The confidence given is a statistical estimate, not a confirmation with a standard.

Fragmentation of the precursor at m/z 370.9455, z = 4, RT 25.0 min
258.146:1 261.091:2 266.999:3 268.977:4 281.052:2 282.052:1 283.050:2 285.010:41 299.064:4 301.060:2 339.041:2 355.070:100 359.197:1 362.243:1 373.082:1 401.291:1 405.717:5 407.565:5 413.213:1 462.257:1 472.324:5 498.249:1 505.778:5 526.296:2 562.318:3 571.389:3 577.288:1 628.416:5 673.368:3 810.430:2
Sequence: MEPLSLHFLHEK
Assignment confidence: strong, 90%
Alternative assignments: none found
PTMs: none; Elemental formula: C68H105N17O18S; Calculated mass: 1479.7544 Da; Explained intensity: 15%; Backbone bonds with an ion: 8 of 11; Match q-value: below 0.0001
Peak assignments: 407.565 -> y_10+++, 505.778 -> y_8++, 405.717 -> y_6++, 673.368 -> y_5+, 562.318 -> y_9++, 261.091 -> b_2+, 526.296 -> y_4+, 810.430 -> y_6+, 462.257 -> y_7++, 413.213 -> y_3+, 258.146 -> y_2-H2O+

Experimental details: Sample origin: Myxococcus xanthus DK 1622. The study asks how the phosphorylated single-domain response regulator EpsW activates exopolysaccharide biosynthesis in Myxococcus xanthus. It compares whole-cell proteomes of an epsW deletion mutant and wild type, and uses MiniTurbo proximity labelling (mTurbo-EpsW versus an sfGFP-mTurbo control) in wild type, difE and difD difG mutant backgrounds to find EpsW interaction partners. Conditions of this sample: strain: DK1622 background; material: cells. Proteolytic enzyme: trypsin. The spectra come from Orbitrap Exploris 480, and fragmentation was by HCD.